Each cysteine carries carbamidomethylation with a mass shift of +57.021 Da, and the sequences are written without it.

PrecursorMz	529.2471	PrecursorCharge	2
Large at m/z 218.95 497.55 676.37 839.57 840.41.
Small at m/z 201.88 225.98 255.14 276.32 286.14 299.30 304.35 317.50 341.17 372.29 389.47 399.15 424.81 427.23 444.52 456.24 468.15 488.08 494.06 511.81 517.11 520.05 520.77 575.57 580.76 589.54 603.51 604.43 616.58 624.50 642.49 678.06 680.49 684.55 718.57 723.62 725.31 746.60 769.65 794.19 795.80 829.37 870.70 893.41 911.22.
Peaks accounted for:
b2 218.95
y2 276.32
y3-NH3 372.29
y3 389.47
y8²⁺ 494.06
y5 589.54
y6 676.37
y7 839.57
y7 13C 840.41
b8-H2O 893.41
Peptide matches:
#1 AM[Oxidation]YSAELEK 99%
Theoretical neutral mass: 1056.4798 Da; Bond coverage: 6 of 8; Residues whose order the peaks leave open: A5-E6, E8-K9

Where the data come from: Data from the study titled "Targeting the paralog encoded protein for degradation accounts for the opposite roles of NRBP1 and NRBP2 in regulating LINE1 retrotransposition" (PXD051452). This sample is of Homo sapiens origin. Conditions of this sample: strain: MCF-7; material: cells; extract: immunoprecipitate, in-gel trypsin digest. Proteins were subjected to digestion with trypsin. Fragment m/z values are accurate only to about 0.5.